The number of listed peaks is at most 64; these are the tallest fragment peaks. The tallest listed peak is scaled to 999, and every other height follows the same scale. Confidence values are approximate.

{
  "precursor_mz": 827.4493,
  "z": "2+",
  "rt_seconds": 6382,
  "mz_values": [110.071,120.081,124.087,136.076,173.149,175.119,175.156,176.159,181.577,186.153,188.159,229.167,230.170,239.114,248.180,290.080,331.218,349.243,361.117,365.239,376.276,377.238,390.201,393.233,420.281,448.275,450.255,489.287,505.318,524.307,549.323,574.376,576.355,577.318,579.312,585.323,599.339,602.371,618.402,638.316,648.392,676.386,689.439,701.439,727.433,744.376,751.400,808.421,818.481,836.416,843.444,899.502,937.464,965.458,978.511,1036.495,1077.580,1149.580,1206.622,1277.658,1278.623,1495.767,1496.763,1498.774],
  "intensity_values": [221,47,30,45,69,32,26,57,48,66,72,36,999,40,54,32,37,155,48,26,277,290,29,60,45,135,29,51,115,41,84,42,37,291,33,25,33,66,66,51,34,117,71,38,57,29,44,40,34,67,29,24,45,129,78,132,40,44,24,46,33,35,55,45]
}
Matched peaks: 376.276 y1, 505.318 y2, 618.402 y3, 689.439 y4, 818.481 y5, 978.511 y6, 1077.580 y7, 1206.622 y8, 1277.658 y9, 377.238 b1, 448.275 b2, 577.318 b3, 676.386 b4, 836.416 b5, 965.458 b6, 1036.495 b7, 1149.580 b8, 1278.623 b9, 349.243 a1, 420.281 a2, 549.323 a3, 648.392 a4, 808.421 a5, 937.464 a6, 290.080 internal C[Carbamidomethyl]E, 361.117 internal C[Carbamidomethyl]EA, 120.081 imm(F), 230.170 tag ion
Ranking:
* [TMT6plex]-FAEVC[Carbamidomethyl]EALEK[TMT6plex] (99%)
Molecular formula: C68[13C]8H122N14[15N]2O22S
Theoretical neutral mass: 1652.8849 Da
Matched intensity: 67%
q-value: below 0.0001
Organism: Mus musculus
Measured neutral mass: 1652.884 Da
Residues the ladder does not order: none

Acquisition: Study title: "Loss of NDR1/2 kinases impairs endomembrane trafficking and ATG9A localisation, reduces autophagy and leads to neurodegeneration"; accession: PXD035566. Organism: Mus musculus. Conditions of this sample: strain: C57BL/6J background; material: hippocampus; time: postnatal day 20; extract: total proteome (phospho-enrichment flow-through), high-pH reversed-phase fraction; tmt mix: 5 control and 5 Ndr1/2 double knockout hippocampi; fraction: high-pH fraction 4. Proteolytic enzyme: trypsin. Instrument: Orbitrap Eclipse (fragmentation by HCD).